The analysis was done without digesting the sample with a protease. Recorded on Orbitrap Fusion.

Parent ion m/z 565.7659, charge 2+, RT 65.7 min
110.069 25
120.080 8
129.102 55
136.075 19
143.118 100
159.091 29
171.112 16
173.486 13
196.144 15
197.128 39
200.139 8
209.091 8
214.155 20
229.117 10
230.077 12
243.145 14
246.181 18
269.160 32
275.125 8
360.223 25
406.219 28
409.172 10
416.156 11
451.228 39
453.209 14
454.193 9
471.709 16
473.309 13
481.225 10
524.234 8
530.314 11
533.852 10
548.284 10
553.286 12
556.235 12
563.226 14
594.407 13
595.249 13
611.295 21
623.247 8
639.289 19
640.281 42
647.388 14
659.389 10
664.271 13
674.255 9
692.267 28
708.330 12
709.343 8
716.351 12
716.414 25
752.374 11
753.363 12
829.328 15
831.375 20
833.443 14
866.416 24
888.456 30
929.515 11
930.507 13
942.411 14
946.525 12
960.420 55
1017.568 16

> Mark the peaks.
Imm-H at 110.069, Imm-F at 120.080, Imm-Y at 136.075, a2+ at 143.118, b2+ at 171.112, y2+ at 269.160, y3+ at 406.219, y7-H2O++ at 471.709, y4+ at 553.286, internal-DYFH at 563.226, y5+ at 716.351, y6+ at 831.375, y7-H2O+ at 942.411, y7+ at 960.420

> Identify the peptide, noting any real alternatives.
1. GIEDYFHHL [99%]